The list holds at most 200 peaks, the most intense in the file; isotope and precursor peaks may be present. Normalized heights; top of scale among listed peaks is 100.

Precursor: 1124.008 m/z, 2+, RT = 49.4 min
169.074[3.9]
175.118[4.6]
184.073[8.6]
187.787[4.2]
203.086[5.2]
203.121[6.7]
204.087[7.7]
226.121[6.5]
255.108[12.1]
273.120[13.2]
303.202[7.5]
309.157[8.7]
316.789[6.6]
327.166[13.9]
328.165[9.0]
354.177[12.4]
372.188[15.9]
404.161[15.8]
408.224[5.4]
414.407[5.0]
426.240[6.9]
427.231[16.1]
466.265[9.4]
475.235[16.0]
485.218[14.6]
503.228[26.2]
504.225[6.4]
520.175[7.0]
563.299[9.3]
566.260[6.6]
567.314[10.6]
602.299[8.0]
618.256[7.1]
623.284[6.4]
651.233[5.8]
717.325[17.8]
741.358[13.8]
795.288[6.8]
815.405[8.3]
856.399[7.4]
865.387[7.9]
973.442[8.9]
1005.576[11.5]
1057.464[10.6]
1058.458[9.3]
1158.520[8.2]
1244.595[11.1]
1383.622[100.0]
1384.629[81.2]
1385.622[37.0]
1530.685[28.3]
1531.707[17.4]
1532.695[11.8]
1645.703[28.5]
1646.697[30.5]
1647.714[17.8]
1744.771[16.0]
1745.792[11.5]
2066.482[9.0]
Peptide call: VGGSAMVDFPQTNSDACTYGVK, very high
Modified residues: none; Molecular formula: C95H147N25O34S2; Calculated mass: 2245.9984 Da; Cleavages seen: 12 of 21; Residues whose order the peaks leave open: V1-A5, P10-Q11, N13-S14, A16-C17, G20-K22
Identified fragments: y13 at 1383.622 | y13+i at 1384.629 | y13+2i at 1385.622 | y15+i at 1646.697 | y15 at 1645.703 | y14 at 1530.685 | b6 at 503.228 | b8 at 717.325 | y15+2i at 1647.714 | a6 at 475.235 | y16 at 1744.771 | b5 at 372.188 | b6-H2O at 485.218 | int(PQT) at 327.166 | y7 at 741.358 | int(GGSA) at 273.120 | b5-H2O at 354.177 | y10 at 1057.464 | y5 at 567.314 | y4 at 466.265 | y10+i at 1058.458 | int(PQT-H2O) at 309.157 | y11 at 1158.520 | b7 at 602.299 | y3 at 303.202 | y8 at 856.399 | int(AM) at 203.086

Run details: The proteins underwent trypsin digestion. Dissociation method: HCD.